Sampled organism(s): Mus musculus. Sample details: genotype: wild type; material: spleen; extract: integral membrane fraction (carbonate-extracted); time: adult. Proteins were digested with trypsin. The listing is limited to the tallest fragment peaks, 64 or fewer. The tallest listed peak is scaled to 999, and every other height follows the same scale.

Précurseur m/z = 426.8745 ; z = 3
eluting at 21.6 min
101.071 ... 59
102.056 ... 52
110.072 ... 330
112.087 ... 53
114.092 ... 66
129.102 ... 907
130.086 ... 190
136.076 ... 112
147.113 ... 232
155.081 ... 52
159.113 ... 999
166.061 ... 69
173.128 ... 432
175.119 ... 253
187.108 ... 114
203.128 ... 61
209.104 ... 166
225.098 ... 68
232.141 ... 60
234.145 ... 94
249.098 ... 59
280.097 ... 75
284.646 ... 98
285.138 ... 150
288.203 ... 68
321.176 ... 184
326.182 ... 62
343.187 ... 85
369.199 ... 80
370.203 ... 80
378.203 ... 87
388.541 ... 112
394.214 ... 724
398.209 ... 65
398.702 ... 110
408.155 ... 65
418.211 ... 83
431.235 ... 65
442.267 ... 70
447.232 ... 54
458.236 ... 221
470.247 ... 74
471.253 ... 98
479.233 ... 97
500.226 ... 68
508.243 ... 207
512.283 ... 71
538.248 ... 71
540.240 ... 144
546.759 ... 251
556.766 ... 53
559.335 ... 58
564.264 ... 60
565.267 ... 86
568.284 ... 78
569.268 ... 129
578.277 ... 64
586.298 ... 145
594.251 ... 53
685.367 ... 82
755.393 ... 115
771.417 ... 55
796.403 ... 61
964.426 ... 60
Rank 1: SVKC[Trioxidation]QVQHSSK
Conf.: 80%
Precursor neutral mass: 1277.602 Da
Fragment assignments: a2 at 159.113, y1-H2O at 129.102, H immonium at 110.072, y9++ at 546.759, y1 at 147.113, y4 at 458.236, y1-NH3 at 130.086, y3 at 321.176, y5-NH3++ at 285.138, y5 at 586.298, y5-NH3 at 569.268, b2 at 187.108, y7-NH3++ at 398.702, y5-H2O++ at 284.646, y2 at 234.145, y6++ at 343.187, y6 at 685.367, y5-H2O at 568.284, internal-KC[Trioxidation] at 280.097, y9-NH3++ at 538.248, internal-HS at 225.098, internal-KC[Trioxidation]Q at 408.155, y7-H2O++ at 398.209, y7-NH3 at 796.403, y8 at 964.426, Q immonium at 101.071, b5 at 594.251